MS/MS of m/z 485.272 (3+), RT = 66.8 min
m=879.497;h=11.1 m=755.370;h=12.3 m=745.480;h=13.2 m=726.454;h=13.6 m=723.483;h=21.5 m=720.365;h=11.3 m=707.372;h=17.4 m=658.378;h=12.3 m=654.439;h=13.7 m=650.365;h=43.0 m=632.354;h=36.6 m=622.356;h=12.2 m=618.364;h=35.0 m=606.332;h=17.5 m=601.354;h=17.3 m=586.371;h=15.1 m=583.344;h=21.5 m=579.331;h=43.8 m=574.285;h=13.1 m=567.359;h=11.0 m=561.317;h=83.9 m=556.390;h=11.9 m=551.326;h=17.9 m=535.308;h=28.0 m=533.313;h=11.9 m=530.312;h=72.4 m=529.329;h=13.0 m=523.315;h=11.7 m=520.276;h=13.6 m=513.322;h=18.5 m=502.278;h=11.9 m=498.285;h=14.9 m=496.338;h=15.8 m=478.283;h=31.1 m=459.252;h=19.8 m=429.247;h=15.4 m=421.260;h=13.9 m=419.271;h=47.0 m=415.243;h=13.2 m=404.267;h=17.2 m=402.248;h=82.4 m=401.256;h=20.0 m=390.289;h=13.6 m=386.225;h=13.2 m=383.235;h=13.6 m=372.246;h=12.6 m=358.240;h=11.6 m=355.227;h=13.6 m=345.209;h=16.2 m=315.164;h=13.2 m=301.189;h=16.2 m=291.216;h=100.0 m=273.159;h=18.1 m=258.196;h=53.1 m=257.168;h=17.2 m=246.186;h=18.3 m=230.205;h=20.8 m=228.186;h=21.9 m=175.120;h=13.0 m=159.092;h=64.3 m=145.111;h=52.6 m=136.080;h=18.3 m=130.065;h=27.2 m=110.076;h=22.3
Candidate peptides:
1) (itraq4)-IYGTAWAQQK(itraq4) (0.99)
PTMs: an iTRAQ 4-plex tag on the N-terminus and an iTRAQ 4-plex tag on K10
Theoretical neutral mass: 1452.7969 Da
Explained intensity: 50%
Backbone bonds with an ion: 8 of 9
Protein: Threonine--tRNA ligase (thrS, B5EN57)
Location: 217-226
Identified fragments: 145.111 is intact tag, 159.092 is imm. W, 258.196 is b1, 291.216 is y1, 402.248 is y2-NH3, 419.271 is y2, 421.260 is b2, 478.283 is b3, 530.312 is y3-NH3, 561.317 is b4-H2O, 579.331 is b4, 601.354 is y4-NH3, 618.364 is y4, 632.354 is b5-H2O, 650.365 is b5

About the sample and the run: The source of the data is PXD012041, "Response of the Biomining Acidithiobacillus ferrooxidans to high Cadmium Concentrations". organism=Acidithiobacillus ferrooxidans ATCC 53993. Recorded for this sample: strain: ATCC 53993; material: cells; itraq mix: control (114), adapted to 100 mM CdSO4 (115), 60 min shock in 75 mM CdSO4 (116). Enzymatic digestion was performed using trypsin. These spectra were measured on TripleTOF 5600.